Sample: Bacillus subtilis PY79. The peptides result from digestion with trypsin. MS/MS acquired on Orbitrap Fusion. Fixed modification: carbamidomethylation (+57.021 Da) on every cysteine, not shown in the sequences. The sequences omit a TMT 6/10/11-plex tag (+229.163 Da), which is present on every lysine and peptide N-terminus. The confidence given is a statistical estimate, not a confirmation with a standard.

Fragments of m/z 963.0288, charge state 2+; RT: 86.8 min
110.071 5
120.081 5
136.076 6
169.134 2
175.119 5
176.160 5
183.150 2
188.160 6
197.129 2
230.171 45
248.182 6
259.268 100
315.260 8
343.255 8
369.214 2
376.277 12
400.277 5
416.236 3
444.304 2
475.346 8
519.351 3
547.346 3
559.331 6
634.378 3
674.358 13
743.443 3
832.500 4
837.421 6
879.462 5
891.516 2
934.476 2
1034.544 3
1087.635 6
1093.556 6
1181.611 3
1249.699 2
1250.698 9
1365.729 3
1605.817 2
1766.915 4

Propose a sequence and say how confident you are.
LGFSMNVDLEDVK
Match probability: 99%

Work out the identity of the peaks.
120.081 [immonium F], 230.171 [intact tag], 315.260 [a_1], 343.255 [b_1], 376.277 [y_1], 400.277 [b_2], 475.346 [y_2], 519.351 [a_3], 547.346 [b_3], 634.378 [b_4], 832.500 [y_5], 879.462 [b_6], 1093.556 [b_8]
Likely interfering peptide: LTDDYPVFPISAVTR [z=2] - 175.119 [y_1], 444.304 [b_2], 559.331 [b_3], 674.358 [b_4], 743.443 [y_7], 837.421 [b_5], 934.476 [b_6], 1249.699 [y_11]